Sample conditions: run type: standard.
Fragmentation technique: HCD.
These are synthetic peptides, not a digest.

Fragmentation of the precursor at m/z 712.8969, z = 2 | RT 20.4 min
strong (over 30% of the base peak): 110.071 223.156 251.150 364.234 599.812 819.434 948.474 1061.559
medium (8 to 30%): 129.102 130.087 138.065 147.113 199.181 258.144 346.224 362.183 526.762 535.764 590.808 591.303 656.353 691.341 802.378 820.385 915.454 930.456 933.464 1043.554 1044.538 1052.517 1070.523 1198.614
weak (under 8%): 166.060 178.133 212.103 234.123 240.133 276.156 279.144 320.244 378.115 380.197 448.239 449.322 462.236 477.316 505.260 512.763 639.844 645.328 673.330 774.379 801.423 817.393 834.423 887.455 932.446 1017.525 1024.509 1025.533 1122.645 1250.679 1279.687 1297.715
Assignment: LLHLEGRTGTAEK (99%)
PTMs: none
Theoretical neutral mass: 1423.7783 Da
Mass error: +0.6 ppm
Intensity explained: 75%
Residues whose order the peaks leave open: G6-T8, T10-A11
Peak assignments:
  110.071 immonium H
  129.102 y1-H2O
  130.087 y1-NH3
  147.113 y1
  199.181 a2
  223.156 int. LH-CO
  251.150 int. LH
  258.144 y2-H2O
  276.156 y2
  346.224 b3-H2O
  364.234 b3
  448.239 y4
  449.322 a4
  477.316 b4
  505.260 y5
  590.808 y11-H2O 2+
  591.303 y11-NH3 2+
  599.812 y11 2+
  639.844 b12 2+
  656.353 y12 2+
  801.423 y8-H2O
  819.434 y8
  930.456 y9-H2O
  948.474 y9
  1043.554 y10-H2O
  1044.538 y10-NH3
  1061.559 y10
  1198.614 y11